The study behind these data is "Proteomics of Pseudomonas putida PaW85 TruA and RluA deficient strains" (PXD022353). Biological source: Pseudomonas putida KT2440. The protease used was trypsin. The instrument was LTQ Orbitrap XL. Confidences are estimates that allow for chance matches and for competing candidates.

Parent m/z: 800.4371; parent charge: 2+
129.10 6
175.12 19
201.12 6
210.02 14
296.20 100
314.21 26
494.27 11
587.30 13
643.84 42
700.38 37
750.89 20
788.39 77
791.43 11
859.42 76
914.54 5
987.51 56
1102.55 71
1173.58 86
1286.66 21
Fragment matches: y1 = 175.12, y7 = 788.39, y8 = 859.42, y9 = 987.51, y9²⁺ = 494.27, y10 = 1102.55, y11 = 1173.58, y11²⁺ = 587.30, y12 = 1286.66, y12²⁺ = 643.84, y13²⁺ = 700.38, b2 = 201.12, b3 = 314.21, b3-H2O = 296.20, precursor-H2O²⁺ = 791.43
Suggested sequence: VTLLADKAGQAEVER 0.99
Modified residues: none
Elemental formula: C68H118N20O24
Monoisotopic mass: 1598.8628 Da
Mass error: -2.0 ppm
Intensity explained: 94%
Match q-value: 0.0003
Source protein: Probable cytosol aminopeptidase (pepA, Q88P73)
Protein's organism: Pseudomonas putida